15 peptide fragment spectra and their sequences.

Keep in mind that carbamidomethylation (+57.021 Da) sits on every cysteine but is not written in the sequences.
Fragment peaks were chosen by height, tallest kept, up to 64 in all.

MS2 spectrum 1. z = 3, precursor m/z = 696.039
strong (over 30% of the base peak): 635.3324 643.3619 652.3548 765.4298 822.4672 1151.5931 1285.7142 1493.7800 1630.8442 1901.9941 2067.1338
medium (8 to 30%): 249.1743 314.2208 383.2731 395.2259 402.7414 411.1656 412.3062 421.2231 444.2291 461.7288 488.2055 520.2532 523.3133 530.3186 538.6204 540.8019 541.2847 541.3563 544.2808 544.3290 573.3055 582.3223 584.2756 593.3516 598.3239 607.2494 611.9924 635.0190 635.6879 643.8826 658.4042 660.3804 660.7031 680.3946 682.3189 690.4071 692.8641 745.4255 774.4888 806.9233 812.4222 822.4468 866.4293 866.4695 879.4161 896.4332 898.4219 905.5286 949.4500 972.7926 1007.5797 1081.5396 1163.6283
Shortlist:
* ALASLHSADVDAIGLEKYGR 90%
Chemical formula: C91H148N26O30
Peak annotations: {"y4+": 523.31, "y5+": 652.35, "y6+": 765.43, "y7+": 822.45, "y14+": 1493.78, "y15+": 1630.84, "y18+": 1901.99, "b6+": 593.35, "b9+": 866.43, "b12+": 1151.59, "y5-NH3+": 635.33, "y15-H2O++": 806.92}

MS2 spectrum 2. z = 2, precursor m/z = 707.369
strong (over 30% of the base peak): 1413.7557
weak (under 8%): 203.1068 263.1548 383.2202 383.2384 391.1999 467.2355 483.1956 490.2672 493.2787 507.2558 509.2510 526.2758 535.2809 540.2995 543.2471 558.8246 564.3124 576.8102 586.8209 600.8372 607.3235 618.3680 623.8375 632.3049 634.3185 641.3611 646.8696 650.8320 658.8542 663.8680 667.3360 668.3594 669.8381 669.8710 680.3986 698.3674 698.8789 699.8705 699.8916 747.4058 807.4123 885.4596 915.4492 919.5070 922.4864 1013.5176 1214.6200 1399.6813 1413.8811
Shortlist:
* SLSLEHEKVESR 90%
Chemical formula: C59H100N18O22
Peak annotations: {"y3+": 391.20, "y4+": 490.27, "y5+": 618.37, "y6+": 747.41, "y8+": 1013.52, "y8++": 507.26, "y10++": 607.32, "y11++": 663.87, "b6+": 667.34, "b10++": 576.81, "b4-H2O+": 383.24, "prec-H2O++": 698.37, "prec-NH3++": 698.88, "prec+": 1413.76}

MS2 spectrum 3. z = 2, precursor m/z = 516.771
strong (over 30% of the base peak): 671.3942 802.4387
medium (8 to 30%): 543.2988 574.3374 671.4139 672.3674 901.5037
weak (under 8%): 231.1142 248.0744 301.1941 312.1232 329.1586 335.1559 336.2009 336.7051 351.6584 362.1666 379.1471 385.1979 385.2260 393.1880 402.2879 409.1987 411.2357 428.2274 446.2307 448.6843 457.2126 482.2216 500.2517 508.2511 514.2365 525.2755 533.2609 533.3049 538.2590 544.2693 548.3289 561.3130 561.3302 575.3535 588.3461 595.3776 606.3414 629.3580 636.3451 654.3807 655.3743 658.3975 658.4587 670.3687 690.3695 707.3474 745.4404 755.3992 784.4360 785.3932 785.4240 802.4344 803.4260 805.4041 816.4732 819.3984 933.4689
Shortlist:
* MVMPGDRVK 99%
Chemical formula: C43H77N13O12S2
Peak annotations: {"y3+": 402.29, "y5+": 574.34, "y6+": 671.39, "y6++": 336.20, "y7+": 802.43, "y8+": 901.50, "internal GDR": 329.16, "internal VMPG": 385.20, "internal GDRV": 428.23}

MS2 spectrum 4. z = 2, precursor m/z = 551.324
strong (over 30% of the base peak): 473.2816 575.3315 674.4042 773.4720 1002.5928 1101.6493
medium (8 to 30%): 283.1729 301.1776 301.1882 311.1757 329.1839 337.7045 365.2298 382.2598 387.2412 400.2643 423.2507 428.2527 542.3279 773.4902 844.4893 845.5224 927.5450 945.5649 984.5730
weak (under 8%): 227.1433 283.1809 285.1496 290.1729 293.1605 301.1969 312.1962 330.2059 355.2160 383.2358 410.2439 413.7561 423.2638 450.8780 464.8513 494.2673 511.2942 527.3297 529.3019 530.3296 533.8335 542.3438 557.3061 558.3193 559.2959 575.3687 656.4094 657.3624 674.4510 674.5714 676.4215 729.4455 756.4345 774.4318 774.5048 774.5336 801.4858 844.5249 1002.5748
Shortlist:
* VGTAVVTGKGGR 99%
Chemical formula: C46H84N16O15
Peak annotations: {"y6+": 575.33, "y7+": 674.40, "y7++": 337.70, "y8+": 773.47, "y8++": 387.24, "y9+": 844.49, "y10+": 945.56, "y10++": 473.28, "y11+": 1002.57, "b4+": 329.18, "b5+": 428.25, "b6+": 527.33, "y6-H2O+": 557.31, "y7-NH3+": 657.36, "y8-NH3+": 756.43, "y9-H2O++": 413.76, "y10-H2O+": 927.55, "y11-H2O+": 984.57, "b4-H2O+": 311.18, "b5-H2O+": 410.24, "a4+": 301.19, "prec-H2O++": 542.33, "prec+": 1101.65}

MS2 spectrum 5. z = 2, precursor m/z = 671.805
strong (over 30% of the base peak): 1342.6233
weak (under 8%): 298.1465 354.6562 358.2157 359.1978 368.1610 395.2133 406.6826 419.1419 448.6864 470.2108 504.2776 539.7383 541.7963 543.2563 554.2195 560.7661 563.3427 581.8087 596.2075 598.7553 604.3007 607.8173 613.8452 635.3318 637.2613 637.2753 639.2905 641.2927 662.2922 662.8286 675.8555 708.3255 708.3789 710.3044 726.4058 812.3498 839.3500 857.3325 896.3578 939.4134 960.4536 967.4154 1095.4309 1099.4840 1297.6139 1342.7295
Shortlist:
* SRDYDAMGAQTK 90%
Chemical formula: C54H87N17O21S
Peak annotations: {"y5+": 504.28, "y6+": 635.33, "y10+": 1099.48, "b5+": 637.26, "b6++": 354.66, "b7+": 839.35, "b8+": 896.36, "b8++": 448.69, "b10+": 1095.43, "b11++": 598.76, "y3-H2O+": 358.22, "y3-NH3+": 359.20, "y9-NH3+": 967.42}

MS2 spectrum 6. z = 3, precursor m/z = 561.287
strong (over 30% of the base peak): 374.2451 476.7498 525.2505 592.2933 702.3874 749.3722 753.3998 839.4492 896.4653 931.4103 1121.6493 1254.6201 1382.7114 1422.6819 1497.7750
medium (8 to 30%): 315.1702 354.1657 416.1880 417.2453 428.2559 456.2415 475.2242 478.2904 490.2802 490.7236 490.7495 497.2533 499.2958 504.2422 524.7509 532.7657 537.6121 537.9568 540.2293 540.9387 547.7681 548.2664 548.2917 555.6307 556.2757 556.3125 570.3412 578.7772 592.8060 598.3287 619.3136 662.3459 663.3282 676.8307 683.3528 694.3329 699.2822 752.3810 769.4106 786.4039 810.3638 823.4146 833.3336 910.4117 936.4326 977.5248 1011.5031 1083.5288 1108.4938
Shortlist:
* ALDKATADGHNVDGGLK 99%
Chemical formula: C70H116N22O26
Peak annotations: {"y4+": 374.25, "y7+": 702.39, "y8+": 839.45, "y9+": 896.47, "y10+": 1011.50, "y12++": 592.29, "y13+": 1254.62, "y14+": 1382.71, "y15+": 1497.78, "y15++": 749.37, "y16+++": 537.61, "b4+": 428.26, "b5+": 499.30, "b8+": 786.40, "b10++": 490.75, "b11++": 547.77, "b15+": 1422.68, "y6-H2O+": 570.34, "y10-H2O++": 497.25, "y11-H2O++": 532.77, "y13-NH3++": 619.31, "y14-NH3++": 683.35, "prec-NH3+++": 555.63, "internal DKA": 315.17, "b11++ M+1": 548.27}

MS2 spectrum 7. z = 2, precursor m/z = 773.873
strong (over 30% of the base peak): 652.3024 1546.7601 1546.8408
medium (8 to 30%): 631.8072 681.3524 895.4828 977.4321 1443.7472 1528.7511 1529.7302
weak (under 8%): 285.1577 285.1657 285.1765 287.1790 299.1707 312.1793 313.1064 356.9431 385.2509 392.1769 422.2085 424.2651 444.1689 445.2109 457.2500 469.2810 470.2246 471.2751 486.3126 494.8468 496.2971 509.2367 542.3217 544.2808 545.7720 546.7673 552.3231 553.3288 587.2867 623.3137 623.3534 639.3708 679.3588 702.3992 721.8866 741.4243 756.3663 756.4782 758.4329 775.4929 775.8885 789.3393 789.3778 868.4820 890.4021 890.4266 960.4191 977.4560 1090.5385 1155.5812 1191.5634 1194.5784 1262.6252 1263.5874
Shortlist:
* GQVATLSTHPYGCR 90%
Chemical formula: C65H103N21O21S
Peak annotations: {"y3+": 392.18, "y5+": 652.30, "y6+": 789.34, "y7+": 890.40, "y8+": 977.43, "y9++": 545.77, "y10+": 1191.56, "y11+": 1262.63, "y11++": 631.81, "y12++": 681.35, "b3+": 285.16, "b5+": 457.25, "b9+": 895.48, "b11+": 1155.58, "y8-NH3+": 960.42, "y10-H2O++": 587.29, "b6-H2O+": 552.32, "b12-H2O+": 1194.58, "prec+": 1546.76}

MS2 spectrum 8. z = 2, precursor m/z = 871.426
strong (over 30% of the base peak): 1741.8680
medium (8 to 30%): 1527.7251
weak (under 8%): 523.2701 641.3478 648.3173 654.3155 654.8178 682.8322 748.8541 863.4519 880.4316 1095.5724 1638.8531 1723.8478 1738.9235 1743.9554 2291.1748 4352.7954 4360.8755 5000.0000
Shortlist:
* TIYGPDSKELDSFNR 90%
Chemical formula: C76H116N20O27
Peak annotations: {"y4+": 523.27, "y7+": 880.43, "y9+": 1095.57, "y11++": 654.32, "y12++": 682.83, "y13+": 1527.73, "prec+": 1741.87}

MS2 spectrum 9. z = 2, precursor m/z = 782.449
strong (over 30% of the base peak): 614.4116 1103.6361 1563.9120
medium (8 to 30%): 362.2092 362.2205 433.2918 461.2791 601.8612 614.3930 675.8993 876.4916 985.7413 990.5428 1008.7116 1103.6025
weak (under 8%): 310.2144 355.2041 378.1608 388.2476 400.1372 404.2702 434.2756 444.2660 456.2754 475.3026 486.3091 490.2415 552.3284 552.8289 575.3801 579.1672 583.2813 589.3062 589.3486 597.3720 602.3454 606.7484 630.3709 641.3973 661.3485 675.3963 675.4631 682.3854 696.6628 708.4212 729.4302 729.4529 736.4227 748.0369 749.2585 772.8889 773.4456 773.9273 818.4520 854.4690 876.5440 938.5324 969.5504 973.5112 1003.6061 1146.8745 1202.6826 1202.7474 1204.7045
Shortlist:
* TLFVINFDPIRTK 99%
Chemical formula: C74H118N18O19
Peak annotations: {"y3+": 404.27, "y5+": 614.39, "y6+": 729.43, "y7+": 876.49, "y8+": 990.54, "y9+": 1103.64, "y10+": 1202.68, "y10++": 601.86, "y11++": 675.40, "b3+": 362.21, "b4+": 461.28, "y5-NH3+": 597.37, "y8-NH3+": 973.51, "b7-NH3+": 818.45, "prec-H2O++": 773.45, "prec-NH3++": 773.93, "y11++ M+1": 675.90}

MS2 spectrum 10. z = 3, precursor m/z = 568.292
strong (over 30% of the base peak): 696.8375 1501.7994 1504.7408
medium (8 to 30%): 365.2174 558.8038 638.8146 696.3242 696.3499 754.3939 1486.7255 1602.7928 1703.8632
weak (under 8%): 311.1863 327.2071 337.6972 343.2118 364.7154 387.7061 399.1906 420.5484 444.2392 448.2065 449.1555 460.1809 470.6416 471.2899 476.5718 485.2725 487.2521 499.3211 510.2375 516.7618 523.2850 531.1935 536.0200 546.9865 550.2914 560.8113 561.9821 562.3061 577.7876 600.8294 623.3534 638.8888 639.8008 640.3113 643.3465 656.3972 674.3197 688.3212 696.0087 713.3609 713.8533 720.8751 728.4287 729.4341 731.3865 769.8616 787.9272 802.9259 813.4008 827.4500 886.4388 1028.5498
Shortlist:
* VVIDCATTDPDGRKR 90%
Chemical formula: C69H119N23O25S
Peak annotations: {"y6+": 728.43, "y6++": 364.72, "y9++": 523.29, "y10++": 558.80, "y11++": 638.81, "y12++": 696.32, "y13+": 1504.74, "y4-NH3+": 499.32, "y10-NH3++": 550.29, "y13-H2O+": 1486.73, "b6-H2O+": 640.31}

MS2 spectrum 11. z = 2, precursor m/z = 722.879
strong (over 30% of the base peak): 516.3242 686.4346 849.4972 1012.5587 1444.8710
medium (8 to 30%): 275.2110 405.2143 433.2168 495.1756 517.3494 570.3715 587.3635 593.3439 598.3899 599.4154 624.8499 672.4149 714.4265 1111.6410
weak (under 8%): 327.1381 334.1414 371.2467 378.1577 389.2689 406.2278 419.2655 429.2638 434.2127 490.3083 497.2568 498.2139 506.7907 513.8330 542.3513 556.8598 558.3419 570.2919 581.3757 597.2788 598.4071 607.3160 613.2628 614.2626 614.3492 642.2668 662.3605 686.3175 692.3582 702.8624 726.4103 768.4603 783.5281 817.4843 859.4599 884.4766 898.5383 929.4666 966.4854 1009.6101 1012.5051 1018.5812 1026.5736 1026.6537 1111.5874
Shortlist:
* FADVYYVAPSGKK 99%
Chemical formula: C69H101N15O19
Peak annotations: {"y2+": 275.21, "y4+": 419.27, "y5+": 516.32, "y6+": 587.36, "y7+": 686.43, "y8+": 849.50, "y9+": 1012.56, "y9++": 506.79, "y10+": 1111.64, "b3+": 334.14, "b4+": 433.22, "b8+": 929.47}

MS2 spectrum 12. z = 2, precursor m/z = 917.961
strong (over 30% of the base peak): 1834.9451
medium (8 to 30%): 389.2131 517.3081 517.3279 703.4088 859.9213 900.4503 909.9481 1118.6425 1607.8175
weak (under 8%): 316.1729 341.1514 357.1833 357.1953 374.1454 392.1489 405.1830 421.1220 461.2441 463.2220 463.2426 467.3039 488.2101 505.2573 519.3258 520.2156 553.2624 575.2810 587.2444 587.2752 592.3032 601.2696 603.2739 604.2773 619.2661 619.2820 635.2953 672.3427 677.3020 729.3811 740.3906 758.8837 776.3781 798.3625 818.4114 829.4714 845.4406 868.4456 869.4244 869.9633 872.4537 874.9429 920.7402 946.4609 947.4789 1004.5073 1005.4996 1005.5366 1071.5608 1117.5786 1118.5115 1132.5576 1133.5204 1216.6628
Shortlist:
* VQEFDVLDWWKQNK 90%
Chemical formula: C86H123N21O24
Peak annotations: {"y3+": 389.21, "y4+": 517.31, "y7+": 1004.51, "y8+": 1117.58, "y9+": 1216.66, "b3+": 357.18, "b5+": 619.27, "b8+": 946.46, "y6-NH3+": 872.45, "y13-NH3++": 859.92, "b5-H2O+": 601.27}

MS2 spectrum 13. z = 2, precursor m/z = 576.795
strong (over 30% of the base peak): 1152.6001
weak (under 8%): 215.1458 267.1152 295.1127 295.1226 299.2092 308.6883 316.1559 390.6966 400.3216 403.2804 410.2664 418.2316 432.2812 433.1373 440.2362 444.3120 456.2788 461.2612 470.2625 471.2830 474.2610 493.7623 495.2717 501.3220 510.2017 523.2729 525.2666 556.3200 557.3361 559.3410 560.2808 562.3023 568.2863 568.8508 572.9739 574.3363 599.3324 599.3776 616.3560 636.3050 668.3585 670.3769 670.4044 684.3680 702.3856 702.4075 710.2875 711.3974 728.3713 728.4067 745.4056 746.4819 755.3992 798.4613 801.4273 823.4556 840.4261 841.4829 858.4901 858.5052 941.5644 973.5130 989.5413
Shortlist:
* YMIEGDLRR 99%
Chemical formula: C49H81N15O15S
Peak annotations: {"y3+": 444.31, "y4+": 559.34, "y5+": 616.36, "y5++": 308.69, "y6+": 745.41, "y7+": 858.49, "y8+": 989.54, "y8++": 495.27, "b2+": 295.11, "y5-NH3+": 599.33, "y6-NH3+": 728.37, "a2+": 267.12, "prec-NH3++": 568.29, "prec+": 1152.60}

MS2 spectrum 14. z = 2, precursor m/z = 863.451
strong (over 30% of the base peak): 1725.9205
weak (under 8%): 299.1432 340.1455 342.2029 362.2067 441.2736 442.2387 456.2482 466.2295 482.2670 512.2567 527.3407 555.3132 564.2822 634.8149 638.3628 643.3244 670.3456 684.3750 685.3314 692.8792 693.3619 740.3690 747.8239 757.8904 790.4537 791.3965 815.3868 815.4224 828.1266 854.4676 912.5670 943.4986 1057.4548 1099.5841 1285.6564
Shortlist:
* VLEVNVEKGMQHSQK 90%
Chemical formula: C73H124N22O24S
Peak annotations: {"y3+": 362.21, "y7+": 815.39, "y8+": 943.50, "y11+": 1285.66, "y11++": 643.32, "b3+": 342.20, "b4+": 441.27, "b5+": 555.31, "b10+": 1099.58, "y6-H2O+": 740.37, "y11-NH3++": 634.81, "prec-H2O++": 854.47}

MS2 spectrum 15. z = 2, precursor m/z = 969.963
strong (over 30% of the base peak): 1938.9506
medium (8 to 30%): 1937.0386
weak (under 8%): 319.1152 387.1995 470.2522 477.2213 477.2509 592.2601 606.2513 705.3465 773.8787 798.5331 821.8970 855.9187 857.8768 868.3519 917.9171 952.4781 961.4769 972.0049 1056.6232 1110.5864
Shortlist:
* DLASEEANKYLIDACAR 90%
Chemical formula: C81H131N23O30S
Peak annotations: {"y4+": 477.22, "y5+": 592.26, "y6+": 705.35, "y15++": 855.92}

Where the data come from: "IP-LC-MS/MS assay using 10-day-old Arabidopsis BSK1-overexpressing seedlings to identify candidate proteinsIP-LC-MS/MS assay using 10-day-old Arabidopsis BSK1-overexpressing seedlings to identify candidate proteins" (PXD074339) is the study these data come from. The sample was taken from Arabidopsis thaliana. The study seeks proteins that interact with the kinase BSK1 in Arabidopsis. Recorded for this sample: material: seedlings; time: 10 days; extract: anti-GFP immunoprecipitation. enzyme=trypsin. Data were collected with CID fragmentation on timsTOF Pro.